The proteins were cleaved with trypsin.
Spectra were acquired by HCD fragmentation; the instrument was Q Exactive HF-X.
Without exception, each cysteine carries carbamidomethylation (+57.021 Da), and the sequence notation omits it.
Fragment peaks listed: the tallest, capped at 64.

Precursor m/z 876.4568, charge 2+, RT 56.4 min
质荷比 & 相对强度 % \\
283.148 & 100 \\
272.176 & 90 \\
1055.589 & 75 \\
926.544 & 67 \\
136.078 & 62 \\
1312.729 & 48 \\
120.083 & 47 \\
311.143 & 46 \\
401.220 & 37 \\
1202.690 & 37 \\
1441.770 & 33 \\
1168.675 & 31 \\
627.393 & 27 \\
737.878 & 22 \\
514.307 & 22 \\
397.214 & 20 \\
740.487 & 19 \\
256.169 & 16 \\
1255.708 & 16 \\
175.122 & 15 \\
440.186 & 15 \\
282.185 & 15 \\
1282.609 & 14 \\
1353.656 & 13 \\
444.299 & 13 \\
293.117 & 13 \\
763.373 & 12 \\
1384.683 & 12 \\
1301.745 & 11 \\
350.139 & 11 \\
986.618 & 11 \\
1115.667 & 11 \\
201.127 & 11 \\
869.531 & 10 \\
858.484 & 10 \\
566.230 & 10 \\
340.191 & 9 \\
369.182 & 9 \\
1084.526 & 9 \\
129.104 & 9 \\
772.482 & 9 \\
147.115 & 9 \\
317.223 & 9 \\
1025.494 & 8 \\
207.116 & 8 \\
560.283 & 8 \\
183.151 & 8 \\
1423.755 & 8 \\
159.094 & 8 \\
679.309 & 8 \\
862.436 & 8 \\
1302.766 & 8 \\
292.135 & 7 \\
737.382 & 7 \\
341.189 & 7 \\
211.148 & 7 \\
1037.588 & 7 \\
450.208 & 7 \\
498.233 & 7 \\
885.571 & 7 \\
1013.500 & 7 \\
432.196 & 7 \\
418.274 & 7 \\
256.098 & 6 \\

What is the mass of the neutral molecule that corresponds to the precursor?
1750.899 Da; that is (m/z − 1.00728) times 2.

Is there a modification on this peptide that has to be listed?
No, there is none to report.

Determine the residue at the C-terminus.
Arginine, symbol R.

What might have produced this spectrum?
FYEGSIEGEILLEPR - 0.99

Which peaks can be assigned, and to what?
175.122: y1
272.176: y2
401.220: y3
514.307: y4
627.393: y5
926.544: y8
1055.589: y9
1168.675: y10
1255.708: y11
1312.729: y12
1441.770: y13
311.143: b2
440.186: b3
1423.755: y13-18
566.230: b5-18
283.148: a2
201.127: SI internal
293.117: YE internal
340.191: LEP internal
350.139: YEG internal
120.083: imm(F)
136.078: imm(Y)
Likely also present: AYGSAVSETLNTIGIVR, charge 2, m/z 875.98; its peaks: b3 292.135, y4 444.299, b5 450.208, y7 772.482, y9 986.618, y11 1202.690